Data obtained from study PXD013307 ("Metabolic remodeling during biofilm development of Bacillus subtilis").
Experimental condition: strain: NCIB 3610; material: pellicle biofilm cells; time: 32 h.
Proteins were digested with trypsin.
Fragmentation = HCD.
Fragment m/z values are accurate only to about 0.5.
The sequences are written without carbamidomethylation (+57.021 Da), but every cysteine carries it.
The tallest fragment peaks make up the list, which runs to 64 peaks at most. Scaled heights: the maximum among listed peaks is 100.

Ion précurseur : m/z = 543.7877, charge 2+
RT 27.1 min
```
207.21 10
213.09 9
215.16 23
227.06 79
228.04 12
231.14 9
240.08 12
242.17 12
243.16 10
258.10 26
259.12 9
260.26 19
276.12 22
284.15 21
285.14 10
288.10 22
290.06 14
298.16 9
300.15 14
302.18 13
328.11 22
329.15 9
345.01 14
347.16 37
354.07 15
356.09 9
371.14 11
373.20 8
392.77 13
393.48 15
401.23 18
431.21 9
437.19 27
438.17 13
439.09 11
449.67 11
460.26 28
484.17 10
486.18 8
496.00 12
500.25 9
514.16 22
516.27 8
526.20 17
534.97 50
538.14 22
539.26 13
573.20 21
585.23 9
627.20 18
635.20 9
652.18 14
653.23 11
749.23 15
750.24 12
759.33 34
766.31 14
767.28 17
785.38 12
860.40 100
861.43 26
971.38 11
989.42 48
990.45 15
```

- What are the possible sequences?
  PETGEILAEK, 0.99

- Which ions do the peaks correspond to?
  227.06 -> b2+; 258.10 -> y2-H2O+; 276.12 -> y2+; 300.15 -> a3+; 328.11 -> b3+; 347.16 -> y3+; 460.26 -> y4+; 514.16 -> b5+; 534.97 -> p-H2O++; 573.20 -> y5+; 627.20 -> b6+; 759.33 -> y7+; 860.40 -> y8+; 861.43 -> y8+ isotope; 989.42 -> y9+; 990.45 -> y9+ isotope

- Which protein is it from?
  DNA-directed RNA polymerase subunit beta (rpoB, P37870), residues 297 to 306.

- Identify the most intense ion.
  For m/z 860.40, the assignment is y8+: the last 8 residues (TGEILAEK), charge 1+.